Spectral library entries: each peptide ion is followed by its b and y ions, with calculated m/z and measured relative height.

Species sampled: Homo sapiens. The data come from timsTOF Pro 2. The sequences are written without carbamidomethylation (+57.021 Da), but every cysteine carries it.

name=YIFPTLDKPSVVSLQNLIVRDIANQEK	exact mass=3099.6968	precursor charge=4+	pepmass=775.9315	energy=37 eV
Peak m/z	INTENSITY	annotation
276.155	400	y2
277.155	607	b2
404.214	459	y3
424.223	252	b3
518.257	220	y4
521.276	283	b4
581.811	95	b10++
589.294	288	y5
593.333	531	y10++
622.324	522	b5
702.378	270	y6
706.896	810	y12++
770.926	414	y13++
827.468	531	y14++
844.967	513	b15++
850.435	315	b7
870.984	999	y15++
920.518	477	y16++
958.530	463	b17++
970.052	360	y17++
1013.568	446	y18++
1062.095	531	y19++
1072.575	454	y9
1075.582	315	b9
1126.142	288	y20++
1183.656	108	y21++
1185.659	216	y10
1261.683	99	b11
1292.231	504	b23++
END

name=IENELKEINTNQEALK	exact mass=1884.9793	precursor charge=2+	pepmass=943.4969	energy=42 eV
Peak m/z	INTENSITY	annotation
486.219	999	b4
599.304	565	b5
727.398	581	b6
856.441	893	b7
917.469	401	y8
1030.553	336	y9
1159.595	483	y10
END

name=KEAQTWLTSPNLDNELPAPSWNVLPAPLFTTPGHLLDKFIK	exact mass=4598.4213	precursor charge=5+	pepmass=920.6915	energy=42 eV
Peak m/z	INTENSITY	annotation
229.124	650	b4++
479.753	534	b8++
558.288	472	b5
628.817	855	b11++
650.387	561	y5
744.367	329	b6
763.471	452	y6
799.894	62	b14++
857.452	725	b7
863.998	547	y15++
864.415	897	b15++
899.517	609	y16++
920.957	890	b16++
948.043	999	y17++
958.499	595	b8
1004.585	759	y18++
1005.002	452	b18++
1045.531	342	b9
1054.119	807	y19++
1111.141	766	y20++
1167.688	315	y10
1190.084	445	b21++
1247.106	787	b22++
1296.223	787	y23++
1296.640	855	b23++
1436.810	308	y26++
1485.753	280	b27++
END

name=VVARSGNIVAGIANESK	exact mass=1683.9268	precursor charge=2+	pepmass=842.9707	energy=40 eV
Peak m/z	INTENSITY	annotation
234.145	999	y2
363.187	299	y3
426.282	344	b4
477.230	542	y4
548.267	390	y5
570.336	390	b6
661.352	553	y6
684.379	305	b7
718.373	457	y7
789.410	762	y8
797.463	485	b8
888.479	367	y9
896.531	339	b9
967.568	147	b10
1024.590	751	b11
1137.674	406	b12
1208.711	395	b13
1259.659	293	y13
1451.797	457	b15
END

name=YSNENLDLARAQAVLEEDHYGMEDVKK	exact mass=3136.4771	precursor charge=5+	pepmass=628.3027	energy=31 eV
Peak m/z	INTENSITY	annotation
251.103	464	b2
275.208	522	y2
365.146	59	b3
374.276	685	y3
375.197	326	y6++
485.239	435	y8++
489.303	322	y4
494.188	606	b4
553.769	999	y9++
608.231	519	b5
611.282	639	y10++
618.346	385	y5
675.803	401	y11++
688.334	506	b12++
721.315	451	b6
723.852	435	b13++
740.325	548	y12++
796.867	556	y13++
806.408	836	y7
836.342	121	b7
846.401	401	y14++
894.450	318	b16++
969.471	205	y8
981.467	539	y17++
1020.463	209	b9
1106.530	247	y9
1247.601	255	b11
END

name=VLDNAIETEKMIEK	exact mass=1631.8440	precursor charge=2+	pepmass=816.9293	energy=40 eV
Peak m/z	INTENSITY	annotation
442.230	647	b4
513.267	851	b5
520.280	675	y4
626.351	833	b6
878.465	250	y7
1007.508	768	y8
1113.579	703	b10
1120.592	83	y9
1191.629	814	y10
1244.619	426	b11
1305.672	731	y11
1420.699	999	y12
END

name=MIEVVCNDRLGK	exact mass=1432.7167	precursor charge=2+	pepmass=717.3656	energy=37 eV
Peak m/z	INTENSITY	annotation
204.134	408	y2
245.132	473	b2
374.174	889	b3
473.243	461	b4
473.319	762	y4
572.311	322	b5
588.346	298	y5
702.389	697	y6
732.342	236	b6
862.420	999	y7
961.412	261	b8
961.488	632	y8
1060.557	514	y9
1189.599	257	y10
1302.683	310	y11
END

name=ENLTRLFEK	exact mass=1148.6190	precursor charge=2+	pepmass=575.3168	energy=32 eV
Peak m/z	INTENSITY	annotation
357.177	582	b3
536.308	252	y4
614.326	463	b5
692.409	479	y5
727.410	190	b6
793.457	999	y6
874.478	443	b7
906.541	278	y7
1003.521	206	b8
1020.584	232	y8
END